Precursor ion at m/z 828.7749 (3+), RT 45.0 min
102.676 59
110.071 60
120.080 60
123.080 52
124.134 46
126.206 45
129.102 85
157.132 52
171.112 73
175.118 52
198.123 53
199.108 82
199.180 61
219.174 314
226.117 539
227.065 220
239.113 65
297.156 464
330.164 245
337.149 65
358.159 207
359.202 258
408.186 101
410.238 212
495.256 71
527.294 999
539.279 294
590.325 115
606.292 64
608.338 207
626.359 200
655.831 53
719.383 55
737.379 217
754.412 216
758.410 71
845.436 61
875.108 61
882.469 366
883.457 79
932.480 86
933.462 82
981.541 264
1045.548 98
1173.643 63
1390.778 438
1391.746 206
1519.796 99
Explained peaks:
* 175.118 = y1
* 359.202 = y3
* 527.294 = y5
* 626.359 = y6
* 754.412 = y7
* 882.469 = y8
* 981.541 = y9
* 1390.778 = y13
* 1519.796 = y14
* 358.159 = b3
* 608.338 = y6-H2O
* 737.379 = y7-NH3
* 227.065 = b2-H2O
* 330.164 = a3
* 171.112 = int PT-CO
* 198.123 = int PQ-CO
* 199.108 = int PT
* 226.117 = int PQ
* 297.156 = int PQA
* 410.238 = int PQAI
* 495.256 = int PTPQA
* 539.279 = int PQAIE
First choice: (ac)-SDLPTPQAIEPQAIVQQVPAPSR, probable, 90%
PTMs: acetylation on the N-terminus
Calculated mass: 2483.3020 Da
Precursor mass error: +0.3 ppm
Backbone bonds with an ion: 10 of 22
Observed mass: 2483.303 Da
Order taken from the database: S1-L3, P4-I9, P11-I14, P19-A20, P21-S22

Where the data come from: Taxonomy: Homo sapiens. Precursor fragmentation: HCD.